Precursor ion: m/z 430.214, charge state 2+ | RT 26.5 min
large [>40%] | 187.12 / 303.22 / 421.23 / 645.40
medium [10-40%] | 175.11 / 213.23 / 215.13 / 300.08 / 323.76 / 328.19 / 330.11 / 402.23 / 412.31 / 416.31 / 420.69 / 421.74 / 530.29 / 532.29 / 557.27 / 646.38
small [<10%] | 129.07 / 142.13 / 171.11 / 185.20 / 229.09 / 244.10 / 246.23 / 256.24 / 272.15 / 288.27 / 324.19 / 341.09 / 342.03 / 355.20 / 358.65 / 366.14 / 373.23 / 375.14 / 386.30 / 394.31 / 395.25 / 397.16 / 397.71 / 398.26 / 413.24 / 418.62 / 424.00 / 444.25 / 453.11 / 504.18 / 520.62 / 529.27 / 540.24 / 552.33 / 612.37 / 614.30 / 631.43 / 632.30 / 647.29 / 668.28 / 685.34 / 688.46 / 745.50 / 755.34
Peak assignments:
m/z 175.11: y1
m/z 246.23: y2
m/z 303.22: y3
m/z 416.31: y4
m/z 530.29: y5
m/z 645.40: y6
m/z 215.13: b2
m/z 330.11: b3
m/z 444.25: b4
m/z 557.27: b5
m/z 614.30: b6
m/z 685.34: b7
m/z 540.24: b5-NH3
m/z 668.28: b7-NH3
m/z 187.12: a2
m/z 529.27: a5
m/z 421.23: precursor-H2O++
m/z 646.38: y6 isotope
ID: DVDNIGAR
Estimated probability: 0.99
PTMs: none; Explained intensity: 58%; Backbone bonds with an ion: 6 of 7; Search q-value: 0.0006; From protein: Uncharacterized protein (AB1Y20_015113, A0AB34JXK4); Location: 419-426; Taxon: Prymnesium parvum

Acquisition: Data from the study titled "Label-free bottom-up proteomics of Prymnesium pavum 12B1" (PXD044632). The sample material stems from Prymnesium parvum. Sample conditions: strain: 12B1; material: lyophilized cell pellet; extract: tryptic peptides (urea/SDS lysate). Peptides were produced with trypsin as the protease. Instrument = Orbitrap Fusion; fragmentation = CID. The fragment scans are low resolution (about ±0.5 m/z).